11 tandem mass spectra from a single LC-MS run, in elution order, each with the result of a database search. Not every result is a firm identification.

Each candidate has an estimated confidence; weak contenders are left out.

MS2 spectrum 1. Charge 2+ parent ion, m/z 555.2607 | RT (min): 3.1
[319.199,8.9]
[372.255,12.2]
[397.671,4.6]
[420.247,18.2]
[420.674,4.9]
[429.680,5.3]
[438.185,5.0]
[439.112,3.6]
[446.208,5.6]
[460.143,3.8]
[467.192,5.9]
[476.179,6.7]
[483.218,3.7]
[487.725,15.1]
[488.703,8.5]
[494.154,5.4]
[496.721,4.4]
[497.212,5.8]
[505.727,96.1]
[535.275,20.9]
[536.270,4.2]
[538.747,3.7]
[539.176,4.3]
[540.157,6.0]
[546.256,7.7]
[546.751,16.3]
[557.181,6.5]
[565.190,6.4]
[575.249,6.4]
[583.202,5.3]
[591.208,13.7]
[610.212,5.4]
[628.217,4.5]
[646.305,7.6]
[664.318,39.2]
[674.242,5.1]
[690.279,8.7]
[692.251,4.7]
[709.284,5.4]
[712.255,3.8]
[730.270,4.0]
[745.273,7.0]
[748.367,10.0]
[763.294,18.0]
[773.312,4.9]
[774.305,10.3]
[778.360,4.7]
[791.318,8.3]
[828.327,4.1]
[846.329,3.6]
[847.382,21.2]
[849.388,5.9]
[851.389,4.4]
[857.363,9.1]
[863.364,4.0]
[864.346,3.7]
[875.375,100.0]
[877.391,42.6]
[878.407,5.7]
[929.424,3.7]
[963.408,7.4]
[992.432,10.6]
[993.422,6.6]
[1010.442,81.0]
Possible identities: {"VYS[Dehydrated]NEDTATK": 0.90}
Chemical formula: C47H72N12O19
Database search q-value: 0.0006
Order taken from the database: A8-T9
Fragment ions:
* 505.727 = y9++
* 1010.442 = y9
* 664.318 = y6
* 847.382 = y8
* 535.275 = y5
* 420.247 = y4
* 546.751 = p-NH3++
* 992.432 = y9-H2O
* 319.199 = y3
* 690.279 = b6
* 791.318 = b7
* 546.256 = p-H2O++
* 646.305 = y6-H2O
* 963.408 = b9
* 476.179 = int(YS[Dehydrated]NE)
* 993.422 = y9-NH3
* 575.249 = b5
* 497.212 = y9-NH3++
* 446.208 = b4
* 773.312 = b7-H2O
* 778.360 = y7
* 496.721 = y9-H2O++

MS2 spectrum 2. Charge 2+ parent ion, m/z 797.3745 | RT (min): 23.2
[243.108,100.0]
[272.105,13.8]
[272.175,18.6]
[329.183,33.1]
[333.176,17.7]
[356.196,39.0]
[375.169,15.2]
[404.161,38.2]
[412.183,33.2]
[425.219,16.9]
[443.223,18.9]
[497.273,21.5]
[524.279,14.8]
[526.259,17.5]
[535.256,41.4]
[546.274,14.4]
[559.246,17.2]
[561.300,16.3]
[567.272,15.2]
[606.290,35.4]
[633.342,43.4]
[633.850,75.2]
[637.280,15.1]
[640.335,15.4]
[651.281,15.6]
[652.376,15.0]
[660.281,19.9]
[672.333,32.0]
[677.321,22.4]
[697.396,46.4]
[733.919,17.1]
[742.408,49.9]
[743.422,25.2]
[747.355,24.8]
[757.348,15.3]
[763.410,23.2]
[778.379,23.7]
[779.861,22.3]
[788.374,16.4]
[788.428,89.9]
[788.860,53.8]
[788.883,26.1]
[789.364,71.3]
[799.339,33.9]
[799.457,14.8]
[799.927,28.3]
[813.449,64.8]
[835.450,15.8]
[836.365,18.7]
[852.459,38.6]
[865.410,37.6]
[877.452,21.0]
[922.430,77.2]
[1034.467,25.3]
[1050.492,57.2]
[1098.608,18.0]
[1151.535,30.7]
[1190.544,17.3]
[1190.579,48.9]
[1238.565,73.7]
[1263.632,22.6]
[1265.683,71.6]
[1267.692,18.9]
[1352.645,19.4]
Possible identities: {"NK[Formyl]VSSQGSTAAAMEGK": 0.85}
Chemical formula: C63H108N20O26S
Protein match: Cytidyltransferase-like domain-containing protein (EDS130_LOCUS35821, A0A815JQR4)
Order taken from the database: N1-S5, T9-A10, A12-M13, E14-K16
Fragment ions:
* 922.430 = y10
* 789.364 = p-NH3++ M+1
* 1050.492 = y11
* 788.860 = p-NH3++
* 535.256 = y5
* 865.410 = y9
* 606.290 = y6
* 672.333 = b6
* 788.883 = p-H2O++ M+1
* 778.379 = y8
* 333.176 = y3
* 526.259 = b5-H2O
* 788.374 = p-H2O++

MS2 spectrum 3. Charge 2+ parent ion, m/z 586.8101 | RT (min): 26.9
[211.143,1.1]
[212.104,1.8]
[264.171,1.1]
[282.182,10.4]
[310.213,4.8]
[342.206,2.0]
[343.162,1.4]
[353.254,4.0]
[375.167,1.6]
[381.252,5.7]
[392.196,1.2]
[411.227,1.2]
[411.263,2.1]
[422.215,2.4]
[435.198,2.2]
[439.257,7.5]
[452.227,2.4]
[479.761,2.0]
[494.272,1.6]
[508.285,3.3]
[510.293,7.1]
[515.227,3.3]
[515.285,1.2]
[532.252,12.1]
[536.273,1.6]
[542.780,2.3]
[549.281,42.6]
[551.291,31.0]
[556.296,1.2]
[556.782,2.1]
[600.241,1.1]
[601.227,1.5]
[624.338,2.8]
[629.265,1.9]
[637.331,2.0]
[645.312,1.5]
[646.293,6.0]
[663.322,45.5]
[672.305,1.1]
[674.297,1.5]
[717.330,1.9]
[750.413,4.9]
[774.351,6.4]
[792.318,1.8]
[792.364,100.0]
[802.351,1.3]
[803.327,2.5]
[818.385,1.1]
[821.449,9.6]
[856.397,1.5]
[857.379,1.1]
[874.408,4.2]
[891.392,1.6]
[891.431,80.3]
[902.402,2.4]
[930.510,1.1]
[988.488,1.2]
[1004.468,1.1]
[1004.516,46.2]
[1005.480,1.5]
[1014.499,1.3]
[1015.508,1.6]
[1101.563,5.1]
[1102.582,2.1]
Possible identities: not identified

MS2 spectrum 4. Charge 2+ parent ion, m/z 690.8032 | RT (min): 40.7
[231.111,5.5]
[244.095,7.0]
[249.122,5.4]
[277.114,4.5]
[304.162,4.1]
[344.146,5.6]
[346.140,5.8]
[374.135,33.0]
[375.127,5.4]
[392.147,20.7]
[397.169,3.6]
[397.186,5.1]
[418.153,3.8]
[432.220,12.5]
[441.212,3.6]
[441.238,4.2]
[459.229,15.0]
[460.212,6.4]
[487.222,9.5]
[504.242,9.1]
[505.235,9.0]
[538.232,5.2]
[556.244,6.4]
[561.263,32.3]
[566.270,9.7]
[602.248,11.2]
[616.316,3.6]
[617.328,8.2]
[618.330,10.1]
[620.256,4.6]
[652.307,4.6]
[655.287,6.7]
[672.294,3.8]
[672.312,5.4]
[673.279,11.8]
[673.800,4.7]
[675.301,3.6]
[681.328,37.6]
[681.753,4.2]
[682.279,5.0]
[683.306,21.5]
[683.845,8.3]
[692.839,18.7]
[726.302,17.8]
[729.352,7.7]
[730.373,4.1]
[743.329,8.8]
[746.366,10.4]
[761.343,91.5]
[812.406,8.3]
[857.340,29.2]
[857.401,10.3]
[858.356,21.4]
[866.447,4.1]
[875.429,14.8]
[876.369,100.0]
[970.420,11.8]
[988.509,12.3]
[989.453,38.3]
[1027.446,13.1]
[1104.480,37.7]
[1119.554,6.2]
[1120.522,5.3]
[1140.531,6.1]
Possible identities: no reliable match

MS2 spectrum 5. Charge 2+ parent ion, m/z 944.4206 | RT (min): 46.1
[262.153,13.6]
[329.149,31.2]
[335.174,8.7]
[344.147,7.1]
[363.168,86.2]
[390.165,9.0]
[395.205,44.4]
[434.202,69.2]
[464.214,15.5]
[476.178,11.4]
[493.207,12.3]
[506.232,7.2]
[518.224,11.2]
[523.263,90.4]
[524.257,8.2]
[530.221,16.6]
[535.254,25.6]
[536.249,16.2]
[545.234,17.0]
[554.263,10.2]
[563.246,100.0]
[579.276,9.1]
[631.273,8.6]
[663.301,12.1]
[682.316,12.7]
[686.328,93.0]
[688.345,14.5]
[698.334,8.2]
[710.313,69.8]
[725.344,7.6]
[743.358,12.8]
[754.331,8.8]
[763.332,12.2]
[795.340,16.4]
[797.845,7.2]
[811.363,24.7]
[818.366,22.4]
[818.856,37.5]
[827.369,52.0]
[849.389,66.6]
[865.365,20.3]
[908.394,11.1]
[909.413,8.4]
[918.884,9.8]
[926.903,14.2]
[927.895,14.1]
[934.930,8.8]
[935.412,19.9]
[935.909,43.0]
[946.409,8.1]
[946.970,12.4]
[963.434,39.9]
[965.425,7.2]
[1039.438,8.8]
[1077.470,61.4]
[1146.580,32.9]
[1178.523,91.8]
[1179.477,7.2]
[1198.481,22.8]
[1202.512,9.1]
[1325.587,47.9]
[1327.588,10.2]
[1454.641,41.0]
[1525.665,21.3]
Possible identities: no peptide assigned

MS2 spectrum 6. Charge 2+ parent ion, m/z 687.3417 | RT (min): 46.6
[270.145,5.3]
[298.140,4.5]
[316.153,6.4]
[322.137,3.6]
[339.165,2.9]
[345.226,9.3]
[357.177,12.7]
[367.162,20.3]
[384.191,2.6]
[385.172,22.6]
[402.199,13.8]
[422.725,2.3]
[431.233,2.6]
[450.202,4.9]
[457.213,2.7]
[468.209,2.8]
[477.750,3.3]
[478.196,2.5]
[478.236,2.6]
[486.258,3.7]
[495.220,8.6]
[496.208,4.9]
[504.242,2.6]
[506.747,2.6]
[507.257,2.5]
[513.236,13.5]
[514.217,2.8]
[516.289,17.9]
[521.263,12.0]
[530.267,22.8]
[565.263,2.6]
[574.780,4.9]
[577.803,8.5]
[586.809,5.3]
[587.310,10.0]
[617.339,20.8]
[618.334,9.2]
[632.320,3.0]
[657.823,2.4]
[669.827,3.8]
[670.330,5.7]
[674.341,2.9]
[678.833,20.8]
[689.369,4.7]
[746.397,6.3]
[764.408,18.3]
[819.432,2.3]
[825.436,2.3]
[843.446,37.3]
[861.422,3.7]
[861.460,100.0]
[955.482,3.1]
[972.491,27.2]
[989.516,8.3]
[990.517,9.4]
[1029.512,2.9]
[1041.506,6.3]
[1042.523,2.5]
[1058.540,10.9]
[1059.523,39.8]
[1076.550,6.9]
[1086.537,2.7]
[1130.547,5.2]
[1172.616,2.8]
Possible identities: {"SDLS[Dehydrated]QPFTGNIGR": 0.35, "S[Dehydrated]DLSQPFTGNIGR": 0.30, "SD[Dehydrated]LSQPFTGNIGR": 0.20}
Localization is not certain.
Fragment ions (best match):
* 861.460 = y8
* 843.446 = y8-H2O
* 972.491 = y9-NH3
* 385.172 = b4
* 617.339 = y6
* 678.833 = p-NH3++
* 367.162 = b4-H2O
* 764.408 = y7
* 516.289 = y5
* 513.236 = b5
* 357.177 = a4
* 521.263 = y10-NH3++
* 1058.540 = y10
* 990.517 = y9 M+1
* 345.226 = y3
* 495.220 = b5-H2O
* 577.803 = y11-NH3++
* 989.516 = y9
* 316.153 = b3
* 746.397 = y7-H2O
* 1041.506 = y10-NH3
* 496.208 = b5-NH3
* 298.140 = b3-H2O
* 486.258 = y9-H2O++
* 431.233 = y8++
* 422.725 = y8-NH3++

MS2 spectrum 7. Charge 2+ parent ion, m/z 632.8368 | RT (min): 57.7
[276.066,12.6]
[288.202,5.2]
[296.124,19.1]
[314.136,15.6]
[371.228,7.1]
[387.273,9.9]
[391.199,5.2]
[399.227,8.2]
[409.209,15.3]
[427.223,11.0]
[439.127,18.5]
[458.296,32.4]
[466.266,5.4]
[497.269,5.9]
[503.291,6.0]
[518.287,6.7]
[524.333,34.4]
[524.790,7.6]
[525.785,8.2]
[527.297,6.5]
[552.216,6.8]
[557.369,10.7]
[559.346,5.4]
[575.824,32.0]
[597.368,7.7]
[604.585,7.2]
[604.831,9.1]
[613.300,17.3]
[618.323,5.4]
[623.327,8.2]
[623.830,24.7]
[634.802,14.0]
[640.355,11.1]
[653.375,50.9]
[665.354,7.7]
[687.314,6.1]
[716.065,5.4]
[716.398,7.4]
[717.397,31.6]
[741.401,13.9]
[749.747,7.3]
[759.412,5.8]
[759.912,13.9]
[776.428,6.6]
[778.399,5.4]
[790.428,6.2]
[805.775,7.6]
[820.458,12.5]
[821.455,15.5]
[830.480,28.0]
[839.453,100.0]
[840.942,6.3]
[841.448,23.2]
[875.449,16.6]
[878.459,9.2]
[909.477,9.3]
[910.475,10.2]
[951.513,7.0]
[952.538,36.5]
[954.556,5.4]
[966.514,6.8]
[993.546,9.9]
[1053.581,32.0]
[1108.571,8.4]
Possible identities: {"QSVENFVAELK selected as M+1": 0.60}
Fragment ions:
* 623.830 = p-NH3++
* 821.455 = y7 M+1
* 820.458 = y7
* 623.327 = p-H2O++
* 524.790 = y9++
* 371.228 = y3-H2O
* 687.314 = b6-H2O
* 559.346 = y5

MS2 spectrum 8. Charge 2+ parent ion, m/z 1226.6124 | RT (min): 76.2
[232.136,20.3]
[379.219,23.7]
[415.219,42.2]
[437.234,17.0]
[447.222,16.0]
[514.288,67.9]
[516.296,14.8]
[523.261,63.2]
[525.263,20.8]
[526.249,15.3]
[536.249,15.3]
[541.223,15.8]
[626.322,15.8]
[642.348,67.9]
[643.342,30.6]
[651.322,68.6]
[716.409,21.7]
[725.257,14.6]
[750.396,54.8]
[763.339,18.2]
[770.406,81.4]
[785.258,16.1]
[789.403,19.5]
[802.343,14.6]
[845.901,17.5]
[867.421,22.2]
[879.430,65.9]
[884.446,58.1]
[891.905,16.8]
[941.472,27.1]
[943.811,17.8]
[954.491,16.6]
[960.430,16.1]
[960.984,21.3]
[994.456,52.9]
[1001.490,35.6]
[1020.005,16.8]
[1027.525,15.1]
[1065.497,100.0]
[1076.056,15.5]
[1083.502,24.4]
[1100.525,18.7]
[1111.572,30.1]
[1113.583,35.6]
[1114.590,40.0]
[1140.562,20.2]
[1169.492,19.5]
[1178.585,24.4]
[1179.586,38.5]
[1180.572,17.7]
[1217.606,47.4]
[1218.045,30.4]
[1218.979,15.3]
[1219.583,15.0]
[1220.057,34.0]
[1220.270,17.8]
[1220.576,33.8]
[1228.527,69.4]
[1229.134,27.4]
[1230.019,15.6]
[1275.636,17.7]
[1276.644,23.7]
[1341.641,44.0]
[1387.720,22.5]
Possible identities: not identified

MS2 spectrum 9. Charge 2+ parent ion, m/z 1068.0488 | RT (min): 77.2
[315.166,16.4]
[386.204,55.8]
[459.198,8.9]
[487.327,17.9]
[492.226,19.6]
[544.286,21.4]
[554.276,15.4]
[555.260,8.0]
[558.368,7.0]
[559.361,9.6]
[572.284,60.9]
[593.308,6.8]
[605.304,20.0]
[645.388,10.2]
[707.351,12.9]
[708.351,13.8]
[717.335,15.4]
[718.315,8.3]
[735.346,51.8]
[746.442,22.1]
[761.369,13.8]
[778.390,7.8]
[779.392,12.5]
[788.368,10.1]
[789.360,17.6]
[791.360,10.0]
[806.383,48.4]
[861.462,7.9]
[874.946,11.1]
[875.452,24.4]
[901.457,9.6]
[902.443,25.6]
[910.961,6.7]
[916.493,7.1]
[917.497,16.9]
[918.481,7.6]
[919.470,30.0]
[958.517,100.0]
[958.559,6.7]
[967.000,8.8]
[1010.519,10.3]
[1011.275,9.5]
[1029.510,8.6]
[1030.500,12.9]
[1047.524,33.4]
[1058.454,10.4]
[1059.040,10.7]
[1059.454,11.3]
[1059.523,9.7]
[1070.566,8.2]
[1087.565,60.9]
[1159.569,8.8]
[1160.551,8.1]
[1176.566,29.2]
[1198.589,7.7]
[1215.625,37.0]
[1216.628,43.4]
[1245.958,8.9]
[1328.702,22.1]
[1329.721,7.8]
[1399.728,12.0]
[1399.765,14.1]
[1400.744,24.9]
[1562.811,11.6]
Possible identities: {"NSIAWYALQEPN[Deamidated]TSAGGLIK selected as M+1": 0.90}
Chemical formula: C96H148N24O31
Order taken from the database: G16-K20
Fragment ions:
* 958.517 = y10
* 572.284 = b5
* 1087.565 = y11
* 386.204 = b4
* 735.346 = b6
* 806.383 = b7
* 1216.628 = y12 M+1
* 1215.625 = y12
* 1047.524 = b9
* 919.470 = b8
* 1176.566 = b10
* 902.443 = b8-NH3
* 875.452 = y16++ M+1
* 746.442 = y8
* 1328.702 = y13
* 544.286 = y11++
* 492.226 = int(AWYA)
* 487.327 = y5
* 789.360 = b7-NH3
* 315.166 = b3
* 717.335 = b6-H2O
* 554.276 = b5-H2O
* 708.351 = a6 M+1
* 707.351 = a6
* 1030.500 = b9-NH3
* 779.392 = a7 M+1
* 1399.728 = y14
* 1562.811 = y15
* 874.946 = y16++
* 1059.040 = p-NH3++
* 1010.519 = y19++
* 645.388 = y7
* 788.368 = b7-H2O
* 901.457 = b8-H2O
* 967.000 = y18++
* 1029.510 = b9-H2O
* 718.315 = b6-NH3
* 555.260 = b5-NH3
* 861.462 = y9
* 778.390 = a7
* 1198.589 = y12-NH3
* 558.368 = y6

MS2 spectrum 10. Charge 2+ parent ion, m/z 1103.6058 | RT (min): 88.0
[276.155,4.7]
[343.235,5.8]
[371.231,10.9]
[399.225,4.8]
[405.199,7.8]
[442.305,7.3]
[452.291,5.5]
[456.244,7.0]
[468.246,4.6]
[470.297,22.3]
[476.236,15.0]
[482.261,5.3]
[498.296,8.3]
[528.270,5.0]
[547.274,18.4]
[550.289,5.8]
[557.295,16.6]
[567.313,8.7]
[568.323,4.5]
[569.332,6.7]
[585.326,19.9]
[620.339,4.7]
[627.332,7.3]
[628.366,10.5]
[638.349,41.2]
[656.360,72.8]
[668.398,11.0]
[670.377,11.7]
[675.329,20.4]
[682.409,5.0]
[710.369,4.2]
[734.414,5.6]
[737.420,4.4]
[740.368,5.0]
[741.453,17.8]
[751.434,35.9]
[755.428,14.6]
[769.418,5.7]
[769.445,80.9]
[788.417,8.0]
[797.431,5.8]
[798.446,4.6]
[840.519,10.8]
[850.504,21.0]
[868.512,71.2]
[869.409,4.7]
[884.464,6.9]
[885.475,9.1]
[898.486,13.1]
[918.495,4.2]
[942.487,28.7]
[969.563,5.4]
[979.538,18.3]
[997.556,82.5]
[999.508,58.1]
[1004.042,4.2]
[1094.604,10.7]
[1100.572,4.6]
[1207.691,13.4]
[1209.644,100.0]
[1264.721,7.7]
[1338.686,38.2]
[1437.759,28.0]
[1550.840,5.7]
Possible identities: unassigned

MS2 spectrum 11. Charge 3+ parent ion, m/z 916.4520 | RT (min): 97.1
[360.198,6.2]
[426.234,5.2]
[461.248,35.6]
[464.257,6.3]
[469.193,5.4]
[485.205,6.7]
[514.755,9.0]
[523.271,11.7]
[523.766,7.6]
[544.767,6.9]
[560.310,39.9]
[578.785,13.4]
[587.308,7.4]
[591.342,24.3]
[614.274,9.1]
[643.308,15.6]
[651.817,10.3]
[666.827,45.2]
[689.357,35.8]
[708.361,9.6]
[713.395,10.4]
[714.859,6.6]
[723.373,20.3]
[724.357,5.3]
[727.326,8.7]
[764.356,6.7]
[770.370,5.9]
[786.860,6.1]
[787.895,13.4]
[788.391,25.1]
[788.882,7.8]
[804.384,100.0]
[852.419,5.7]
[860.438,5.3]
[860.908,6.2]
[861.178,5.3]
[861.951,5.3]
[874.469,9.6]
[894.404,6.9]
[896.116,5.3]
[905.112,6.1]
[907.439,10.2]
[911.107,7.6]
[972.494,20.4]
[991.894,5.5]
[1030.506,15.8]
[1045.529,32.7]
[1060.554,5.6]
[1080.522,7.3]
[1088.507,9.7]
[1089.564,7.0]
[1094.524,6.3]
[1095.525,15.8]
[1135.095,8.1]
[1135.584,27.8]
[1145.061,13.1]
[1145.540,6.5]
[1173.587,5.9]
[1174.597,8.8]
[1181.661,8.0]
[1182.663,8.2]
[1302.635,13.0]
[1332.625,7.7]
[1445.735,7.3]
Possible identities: no reliable match

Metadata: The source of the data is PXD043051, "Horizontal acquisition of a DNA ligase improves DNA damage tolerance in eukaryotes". Origin (species): Adineta vaga. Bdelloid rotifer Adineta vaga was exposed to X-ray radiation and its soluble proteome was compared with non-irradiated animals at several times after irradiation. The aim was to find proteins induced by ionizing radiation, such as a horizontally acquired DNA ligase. Digested with trypsin. The data come from timsTOF Pro.